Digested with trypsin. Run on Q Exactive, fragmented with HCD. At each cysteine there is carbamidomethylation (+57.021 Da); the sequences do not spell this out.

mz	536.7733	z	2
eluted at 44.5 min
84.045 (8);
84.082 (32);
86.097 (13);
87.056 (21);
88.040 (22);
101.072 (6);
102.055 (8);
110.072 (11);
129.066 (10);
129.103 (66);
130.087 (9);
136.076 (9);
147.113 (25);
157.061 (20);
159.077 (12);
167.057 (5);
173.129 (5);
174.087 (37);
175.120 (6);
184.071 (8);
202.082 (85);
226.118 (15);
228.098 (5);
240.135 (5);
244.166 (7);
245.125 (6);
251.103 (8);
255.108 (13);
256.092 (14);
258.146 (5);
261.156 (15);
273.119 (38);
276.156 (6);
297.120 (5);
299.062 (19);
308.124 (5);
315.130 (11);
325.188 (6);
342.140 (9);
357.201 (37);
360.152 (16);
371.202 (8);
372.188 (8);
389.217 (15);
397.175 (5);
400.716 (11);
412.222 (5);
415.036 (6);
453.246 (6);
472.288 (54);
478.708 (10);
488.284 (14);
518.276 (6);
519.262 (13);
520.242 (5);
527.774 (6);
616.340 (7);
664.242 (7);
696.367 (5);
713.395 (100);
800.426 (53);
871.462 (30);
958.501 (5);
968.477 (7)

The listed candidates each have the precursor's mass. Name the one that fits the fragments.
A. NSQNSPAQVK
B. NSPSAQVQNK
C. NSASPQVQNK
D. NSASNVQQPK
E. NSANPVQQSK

C

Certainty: 0.99
Ions assigned: 147.113 is y1; 261.156 is y2; 389.217 is y3; 488.284 is y4; 616.340 is y5; 713.395 is y6; 357.201 is y6^2; 800.426 is y7; 400.716 is y7^2; 871.462 is y8; 958.501 is y9; 202.082 is b2; 273.119 is b3; 360.152 is b4; 129.103 is y1-H2O; 130.087 is y1-NH3; 371.202 is y3-H2O; 372.188 is y3-NH3; 696.367 is y6-NH3; 184.071 is b2-H2O; 255.108 is b3-H2O; 256.092 is b3-NH3; 342.140 is b4-H2O; 87.056 is a1; 174.087 is a2; 245.125 is a3; 527.774 is p-H2O^2; 159.077 is SA internal; 226.118 is PQ internal; 325.188 is PQV internal; 412.222 is SPQV internal; 453.246 is PQVQ internal; 84.045 is imm Q-NH3; 84.082 is imm K-NH3; 101.072 is imm Q